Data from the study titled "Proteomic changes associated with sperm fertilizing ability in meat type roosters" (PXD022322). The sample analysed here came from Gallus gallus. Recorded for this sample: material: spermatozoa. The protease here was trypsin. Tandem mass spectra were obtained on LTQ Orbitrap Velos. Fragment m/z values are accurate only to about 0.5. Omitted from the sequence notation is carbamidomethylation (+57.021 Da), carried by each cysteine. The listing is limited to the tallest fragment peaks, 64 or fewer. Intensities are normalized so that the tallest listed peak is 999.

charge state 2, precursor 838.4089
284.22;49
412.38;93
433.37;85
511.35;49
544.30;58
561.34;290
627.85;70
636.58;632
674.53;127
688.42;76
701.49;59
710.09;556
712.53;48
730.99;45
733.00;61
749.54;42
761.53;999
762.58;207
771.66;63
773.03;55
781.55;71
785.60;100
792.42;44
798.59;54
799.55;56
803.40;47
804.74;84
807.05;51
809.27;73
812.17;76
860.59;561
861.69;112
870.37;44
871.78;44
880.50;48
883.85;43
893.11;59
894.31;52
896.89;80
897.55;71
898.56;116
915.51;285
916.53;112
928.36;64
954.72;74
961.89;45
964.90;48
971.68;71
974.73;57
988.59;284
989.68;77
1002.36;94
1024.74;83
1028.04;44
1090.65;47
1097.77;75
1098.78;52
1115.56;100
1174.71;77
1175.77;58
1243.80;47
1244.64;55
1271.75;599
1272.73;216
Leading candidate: AGEFPWQVSIQSNGR
Estimated confidence: 0.99
Molecular formula: C74H110N22O23 | Error: -4.9 ppm | Bonds covered: 9 of 14 | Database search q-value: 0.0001 | From protein: Granzyme M (PRSS55, A0A8V0YC27) | Location: 113-127 | Organism: Gallus gallus | Neutral mass: 1674.803 Da
Fragment annotation:
* 761.53 = y7
* 636.58 = y11++
* 1271.75 = y11
* 860.59 = y8
* 710.09 = y12++
* 561.34 = y5
* 915.51 = b8
* 988.59 = y9
* 1272.73 = y11 iso1
* 762.58 = y7 iso1
* 674.53 = y6
* 898.56 = b8-NH3
* 861.69 = y8 iso1
* 916.53 = b8 iso1
* 1115.56 = b10
* 433.37 = y4
* 1174.71 = y10
* 989.68 = y9 iso1
* 688.42 = b6
* 1097.77 = b10-H2O
* 897.55 = b8-H2O
* 971.68 = y9-NH3
* 544.30 = y5-NH3
* 1175.77 = y10 iso1
* 798.59 = b7-H2O
* 1098.78 = b10-H2O iso1
* 1243.80 = b11